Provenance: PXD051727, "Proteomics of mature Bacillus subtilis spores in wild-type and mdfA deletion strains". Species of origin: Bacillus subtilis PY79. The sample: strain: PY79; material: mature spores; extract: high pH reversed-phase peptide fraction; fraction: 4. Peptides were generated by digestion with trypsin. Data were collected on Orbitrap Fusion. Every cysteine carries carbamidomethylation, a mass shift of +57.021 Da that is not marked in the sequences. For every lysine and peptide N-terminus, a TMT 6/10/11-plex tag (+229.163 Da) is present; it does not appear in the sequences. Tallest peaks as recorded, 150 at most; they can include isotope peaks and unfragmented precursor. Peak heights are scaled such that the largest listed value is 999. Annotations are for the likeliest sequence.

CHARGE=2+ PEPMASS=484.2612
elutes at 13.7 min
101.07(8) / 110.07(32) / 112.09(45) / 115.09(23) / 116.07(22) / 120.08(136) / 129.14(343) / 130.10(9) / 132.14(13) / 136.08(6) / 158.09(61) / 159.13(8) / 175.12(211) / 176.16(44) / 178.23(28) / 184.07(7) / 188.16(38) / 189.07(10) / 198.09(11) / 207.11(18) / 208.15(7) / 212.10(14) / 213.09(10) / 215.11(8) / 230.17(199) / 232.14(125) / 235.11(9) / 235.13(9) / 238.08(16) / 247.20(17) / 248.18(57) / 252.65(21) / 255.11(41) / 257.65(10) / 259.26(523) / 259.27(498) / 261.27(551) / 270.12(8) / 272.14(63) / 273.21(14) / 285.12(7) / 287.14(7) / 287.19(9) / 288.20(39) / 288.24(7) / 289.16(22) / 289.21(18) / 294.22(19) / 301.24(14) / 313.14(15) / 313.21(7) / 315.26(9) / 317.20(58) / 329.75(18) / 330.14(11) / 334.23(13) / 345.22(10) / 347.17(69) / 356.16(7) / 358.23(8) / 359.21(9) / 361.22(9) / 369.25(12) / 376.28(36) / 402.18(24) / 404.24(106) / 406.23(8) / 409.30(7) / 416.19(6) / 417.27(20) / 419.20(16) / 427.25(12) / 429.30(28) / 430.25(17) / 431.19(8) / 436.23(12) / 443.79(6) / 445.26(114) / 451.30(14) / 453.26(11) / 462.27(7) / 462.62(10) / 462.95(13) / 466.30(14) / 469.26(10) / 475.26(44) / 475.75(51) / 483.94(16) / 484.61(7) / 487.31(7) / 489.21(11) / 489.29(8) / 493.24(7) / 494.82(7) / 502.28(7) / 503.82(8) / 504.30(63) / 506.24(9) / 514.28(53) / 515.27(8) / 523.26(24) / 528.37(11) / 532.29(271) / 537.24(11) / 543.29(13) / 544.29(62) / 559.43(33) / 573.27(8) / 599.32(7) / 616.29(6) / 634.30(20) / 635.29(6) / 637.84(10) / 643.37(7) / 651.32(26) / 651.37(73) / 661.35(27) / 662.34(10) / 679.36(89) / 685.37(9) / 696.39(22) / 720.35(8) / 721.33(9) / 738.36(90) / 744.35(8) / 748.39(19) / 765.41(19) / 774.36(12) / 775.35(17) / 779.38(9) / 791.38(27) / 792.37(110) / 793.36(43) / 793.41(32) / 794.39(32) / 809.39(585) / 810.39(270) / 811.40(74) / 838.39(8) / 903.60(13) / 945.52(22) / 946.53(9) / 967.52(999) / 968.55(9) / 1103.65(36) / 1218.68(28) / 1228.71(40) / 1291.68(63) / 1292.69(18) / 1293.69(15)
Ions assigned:
101.07  immonium Q
112.09  immonium R-17
120.08  immonium F
129.14  reporter ion
158.09  y1-17
175.12  y1
215.11  y2-17
230.17  cleaved tag
232.14  y2
317.20  b1
417.27  a2
427.25  b2-18
445.26  b2
475.26  parent-18^2
475.75  parent-17^2
502.28  b3
506.24  y5-17
523.26  y5
634.30  y6-17
651.32  y6
765.41  a6
793.41  b6
967.52  parent
Candidates:
* SQGFSGR | strong
Modifications: only the fixed ones; Elemental formula: C38[13C]4H67N12[15N]O13; Monoisotopic mass: 966.5086 Da; Explained intensity: 33%; Bonds covered: 5 of 6; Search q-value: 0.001; Observed mass: 966.508 Da; Order not fixed by the main ion series: F4-S5